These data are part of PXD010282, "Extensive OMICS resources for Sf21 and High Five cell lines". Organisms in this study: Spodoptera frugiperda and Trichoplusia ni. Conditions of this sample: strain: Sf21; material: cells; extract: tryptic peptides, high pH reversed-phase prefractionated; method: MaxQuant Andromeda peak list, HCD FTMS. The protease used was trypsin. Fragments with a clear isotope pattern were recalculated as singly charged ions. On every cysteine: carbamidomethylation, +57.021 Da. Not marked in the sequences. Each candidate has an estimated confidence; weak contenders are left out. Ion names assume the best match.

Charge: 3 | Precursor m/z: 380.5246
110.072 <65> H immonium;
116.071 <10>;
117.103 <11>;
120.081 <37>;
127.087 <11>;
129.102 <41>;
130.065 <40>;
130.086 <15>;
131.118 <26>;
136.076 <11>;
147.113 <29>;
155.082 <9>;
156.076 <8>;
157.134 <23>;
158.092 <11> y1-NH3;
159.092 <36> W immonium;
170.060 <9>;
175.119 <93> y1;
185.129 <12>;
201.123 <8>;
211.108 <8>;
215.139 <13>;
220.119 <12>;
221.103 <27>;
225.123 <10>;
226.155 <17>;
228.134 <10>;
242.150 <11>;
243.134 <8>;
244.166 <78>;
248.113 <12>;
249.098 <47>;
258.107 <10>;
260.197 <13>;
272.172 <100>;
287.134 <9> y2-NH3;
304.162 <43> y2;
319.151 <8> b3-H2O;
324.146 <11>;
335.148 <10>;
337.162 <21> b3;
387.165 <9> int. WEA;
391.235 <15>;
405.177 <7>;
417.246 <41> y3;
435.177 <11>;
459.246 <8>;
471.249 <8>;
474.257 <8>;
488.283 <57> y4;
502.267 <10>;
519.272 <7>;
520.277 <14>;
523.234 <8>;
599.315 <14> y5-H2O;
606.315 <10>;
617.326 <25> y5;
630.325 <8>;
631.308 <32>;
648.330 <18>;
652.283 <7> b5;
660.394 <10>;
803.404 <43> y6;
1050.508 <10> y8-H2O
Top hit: AQHWEALER (confident)
Mods: none
Formula: C50H74N16O15
Calculated mass: 1138.5520 Da
Explained intensity: 36%
Bond coverage: 6 of 8
Residues whose order the peaks leave open: A1-H3